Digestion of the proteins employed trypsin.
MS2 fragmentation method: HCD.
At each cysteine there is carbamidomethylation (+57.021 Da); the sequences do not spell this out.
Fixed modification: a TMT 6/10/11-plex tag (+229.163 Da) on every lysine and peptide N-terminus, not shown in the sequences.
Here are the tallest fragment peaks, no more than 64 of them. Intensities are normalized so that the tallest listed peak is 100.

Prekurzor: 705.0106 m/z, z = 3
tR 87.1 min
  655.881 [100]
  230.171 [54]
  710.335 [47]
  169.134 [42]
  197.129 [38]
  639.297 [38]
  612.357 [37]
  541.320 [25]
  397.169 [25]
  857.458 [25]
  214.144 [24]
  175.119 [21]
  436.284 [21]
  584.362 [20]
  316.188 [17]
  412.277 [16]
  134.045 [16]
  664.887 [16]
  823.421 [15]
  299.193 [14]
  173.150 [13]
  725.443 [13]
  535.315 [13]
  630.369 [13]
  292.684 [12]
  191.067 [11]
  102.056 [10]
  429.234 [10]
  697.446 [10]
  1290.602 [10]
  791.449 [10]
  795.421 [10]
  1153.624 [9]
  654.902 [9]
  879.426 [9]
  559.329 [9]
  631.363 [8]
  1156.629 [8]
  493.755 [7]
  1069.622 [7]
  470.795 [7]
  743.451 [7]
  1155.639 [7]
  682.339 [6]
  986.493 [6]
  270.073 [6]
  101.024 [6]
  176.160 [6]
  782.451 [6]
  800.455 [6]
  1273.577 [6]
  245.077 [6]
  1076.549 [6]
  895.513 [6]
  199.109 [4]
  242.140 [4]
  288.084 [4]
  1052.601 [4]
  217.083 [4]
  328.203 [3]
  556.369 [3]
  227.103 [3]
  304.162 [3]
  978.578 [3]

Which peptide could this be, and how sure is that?
S[Phospho]LEAIPEKASDENGD 99%

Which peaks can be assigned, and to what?
mz,ion
102.056,imm(E)
134.045,y1
191.067,y2
230.171,intact tag
288.084,y3-NH3
397.169,b1
412.277,b2-H3PO4
541.320,b3-H3PO4
584.362,PEK internal
612.357,b4-H3PO4
631.363,KASD internal
639.297,b3
654.902,b8-H3PO4(2+)
682.339,a4
697.446,IPEK internal
710.335,b4
725.443,b5-H3PO4
791.449,b11-H3PO4(2+)
795.421,a5
823.421,b5
857.458,PEKASD internal
1273.577,y10-NH3
1290.602,y10

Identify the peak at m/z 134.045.
Ion: y1. m/z: 134.045. Corresponds to the last residue (D), charge 1+.

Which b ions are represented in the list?
b1, b3, b4 and b5.

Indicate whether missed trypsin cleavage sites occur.
1, on the C-terminal side of K8.

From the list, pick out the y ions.
y1, y2 and y10.